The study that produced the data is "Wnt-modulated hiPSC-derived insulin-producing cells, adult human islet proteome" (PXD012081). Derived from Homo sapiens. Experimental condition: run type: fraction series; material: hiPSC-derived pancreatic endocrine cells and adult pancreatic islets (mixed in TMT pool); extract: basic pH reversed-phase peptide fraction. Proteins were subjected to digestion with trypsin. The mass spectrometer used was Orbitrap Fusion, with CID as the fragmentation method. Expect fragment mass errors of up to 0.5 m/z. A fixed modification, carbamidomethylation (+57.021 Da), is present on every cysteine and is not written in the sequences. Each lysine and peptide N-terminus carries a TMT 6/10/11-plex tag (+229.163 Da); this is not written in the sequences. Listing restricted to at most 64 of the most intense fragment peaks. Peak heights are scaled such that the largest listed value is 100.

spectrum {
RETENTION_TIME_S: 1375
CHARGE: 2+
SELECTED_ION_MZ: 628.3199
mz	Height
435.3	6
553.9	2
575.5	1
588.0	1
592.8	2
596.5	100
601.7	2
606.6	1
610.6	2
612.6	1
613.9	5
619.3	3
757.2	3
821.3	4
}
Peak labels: 435.3 = y3; 821.3 = b5
Putative peptide: M[+15.9949]QNSDFLR, 90%
PTMs: oxidation on M1
Intensity explained: 8%
Bonds covered: 1 of 7
From protein: PIH1 domain-containing protein 1 (PIH1D1, Q9NWS0)
Measured neutral mass: 1254.625 Da
Stretches of unproven order: M1-D5, F6-R8